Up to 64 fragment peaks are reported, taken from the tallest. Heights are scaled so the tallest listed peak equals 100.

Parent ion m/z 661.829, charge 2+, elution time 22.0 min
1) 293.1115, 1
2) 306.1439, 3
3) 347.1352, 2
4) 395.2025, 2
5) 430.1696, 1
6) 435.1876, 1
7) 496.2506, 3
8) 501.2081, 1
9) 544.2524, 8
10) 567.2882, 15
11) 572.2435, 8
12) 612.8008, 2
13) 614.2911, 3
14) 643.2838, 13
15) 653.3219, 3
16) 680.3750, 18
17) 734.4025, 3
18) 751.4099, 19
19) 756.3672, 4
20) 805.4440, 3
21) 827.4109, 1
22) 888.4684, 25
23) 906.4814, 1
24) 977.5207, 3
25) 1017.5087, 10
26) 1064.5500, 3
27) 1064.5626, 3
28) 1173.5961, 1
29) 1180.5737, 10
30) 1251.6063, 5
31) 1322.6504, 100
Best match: AAYEHAIATGYR [99%]
Calculated mass: 1321.6415 Da
Matched intensity: 91%
Cleavages seen: 9 of 11
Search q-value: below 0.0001
Species: Caulobacter vibrioides
Order taken from the database: G10-R12
What each peak is: y3+ at 395.20; y4+ at 496.25; y5+ at 567.29; y6+ at 680.38; y7+ at 751.41; y8+ at 888.47; y9+ at 1017.51; y10+ at 1180.57; y11+ at 1251.61; b3+ at 306.14; b4+ at 435.19; b5+ at 572.24; b6+ at 643.28; b7+ at 756.37; b8+ at 827.41; a5+ at 544.25; precursor+ at 1322.65; int. YE at 293.11; int. YEH at 430.17; int. AYEH at 501.21
Further peaks fit a co-eluting peptide: MQSATASSLNSVK, charge 2, m/z 662.33; its peaks: b3+ at 347.14; y7+ at 734.40; y8+ at 805.44; y10+ at 977.52; y11+ at 1064.56

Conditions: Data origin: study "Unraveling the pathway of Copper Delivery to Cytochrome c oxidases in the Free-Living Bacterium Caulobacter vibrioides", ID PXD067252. This sample is of Caulobacter vibrioides NA1000 origin. Experimental condition: strain: NA1000; material: whole cells. Digested with trypsin. What were the spectra measured on? timsTOF Pro.